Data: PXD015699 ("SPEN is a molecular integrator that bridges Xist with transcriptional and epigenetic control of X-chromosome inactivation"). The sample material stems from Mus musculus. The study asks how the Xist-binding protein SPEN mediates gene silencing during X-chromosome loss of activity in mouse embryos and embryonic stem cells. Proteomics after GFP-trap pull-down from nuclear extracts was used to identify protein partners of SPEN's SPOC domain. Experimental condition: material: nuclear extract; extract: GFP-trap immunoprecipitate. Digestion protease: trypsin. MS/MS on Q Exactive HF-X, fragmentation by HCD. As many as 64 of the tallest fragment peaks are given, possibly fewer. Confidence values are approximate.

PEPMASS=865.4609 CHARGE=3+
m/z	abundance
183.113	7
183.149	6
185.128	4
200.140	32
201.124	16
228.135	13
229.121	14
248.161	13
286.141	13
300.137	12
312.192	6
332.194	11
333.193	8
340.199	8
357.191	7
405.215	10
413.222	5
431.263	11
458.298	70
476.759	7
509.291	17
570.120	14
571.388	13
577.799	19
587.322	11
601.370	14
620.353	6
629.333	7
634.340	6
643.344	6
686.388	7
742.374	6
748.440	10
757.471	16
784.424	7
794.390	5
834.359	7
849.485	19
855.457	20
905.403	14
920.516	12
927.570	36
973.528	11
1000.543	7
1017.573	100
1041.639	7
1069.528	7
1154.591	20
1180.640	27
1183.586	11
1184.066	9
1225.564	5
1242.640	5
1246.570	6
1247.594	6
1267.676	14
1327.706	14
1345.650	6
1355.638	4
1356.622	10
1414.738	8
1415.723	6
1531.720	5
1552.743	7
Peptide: LGDEKLQAPMALFYPATFGIVGQK - 99%
Chemical formula: C121H188N28O33S
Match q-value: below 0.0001
Protein match: Actin-related protein 8 (Actr8, Q8R2S9)
Protein's organism: Mus musculus
Neutral mass: 2593.361 Da
Fragment assignments: AL internal at 185.13; b3 at 286.14; APM internal at 300.14; y3 at 332.19; PMAL internal at 413.22; y4 at 431.26; b9^2 at 476.76; y10^2 at 509.29; b11^2 at 577.80; PATFGI internal at 587.32; y6 at 601.37; b12^2 at 634.34; y7 at 748.44; b7 at 784.42; y8 at 849.49; b8 at 855.46; y9 at 920.52; y10-17 at 1000.54; y10 at 1017.57; b11 at 1154.59; y11 at 1180.64; b12 at 1267.68; y12 at 1327.71; b13 at 1414.74